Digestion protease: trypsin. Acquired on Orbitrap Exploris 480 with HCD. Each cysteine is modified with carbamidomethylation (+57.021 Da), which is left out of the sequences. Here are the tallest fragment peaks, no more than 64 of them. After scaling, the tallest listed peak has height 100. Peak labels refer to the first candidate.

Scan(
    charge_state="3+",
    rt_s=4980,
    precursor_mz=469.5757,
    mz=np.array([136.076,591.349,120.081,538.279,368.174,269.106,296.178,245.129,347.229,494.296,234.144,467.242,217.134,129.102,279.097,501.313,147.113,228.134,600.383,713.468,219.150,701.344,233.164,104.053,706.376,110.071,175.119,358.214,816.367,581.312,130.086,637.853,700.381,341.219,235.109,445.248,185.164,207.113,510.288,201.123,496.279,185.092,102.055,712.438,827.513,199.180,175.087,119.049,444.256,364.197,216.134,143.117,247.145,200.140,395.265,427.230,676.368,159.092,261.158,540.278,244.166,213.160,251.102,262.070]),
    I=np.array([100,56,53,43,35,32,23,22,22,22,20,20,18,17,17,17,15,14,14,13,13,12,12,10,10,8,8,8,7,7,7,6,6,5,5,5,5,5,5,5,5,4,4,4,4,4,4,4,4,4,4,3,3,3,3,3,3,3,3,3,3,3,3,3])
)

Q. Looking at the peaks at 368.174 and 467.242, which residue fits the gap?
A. It works out to 99.068, which fits valine (V) (residue mass 99.068).

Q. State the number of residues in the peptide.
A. 12 residues long.

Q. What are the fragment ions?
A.
| m/z | ion |
|---|---|
| 136.076 | Imm-Y |
| 591.349 | y5 |
| 120.081 | Imm-F |
| 538.279 | b5 |
| 368.174 | b3 |
| 269.106 | b2 |
| 296.178 | y5 2+ |
| 245.129 | internal PF |
| 347.229 | y3 |
| 494.296 | y4 |
| 234.144 | y2 |
| 467.242 | b4 |
| 217.134 | internal PF-CO |
| 129.102 | y1-H2O |
| 279.097 | internal YD |
| 147.113 | y1 |
| 701.344 | b6 |
| 233.164 | internal FL-CO |
| 104.053 | Imm-M |
| 706.376 | y6 |
| 110.071 | Imm-H |
| 358.214 | internal PFL |
| 816.367 | b7 |
| 130.086 | y1-NH3 |
| 235.109 | internal AY |
| 207.113 | internal AY-CO |
| 510.288 | a5 |
| 201.123 | internal LS |
| 216.134 | y2-H2O |
| 261.158 | internal FL |
| 251.102 | internal YD-CO |

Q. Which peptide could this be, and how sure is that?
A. MHVVAYDPFLSK
Confidence: 99%

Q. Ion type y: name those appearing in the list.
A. y1, y2, y3, y4, y5 and y6.

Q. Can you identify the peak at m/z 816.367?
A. m/z 816.367 is due to b7, that is, the first 7 residues (MHVVAYD), charge 1+.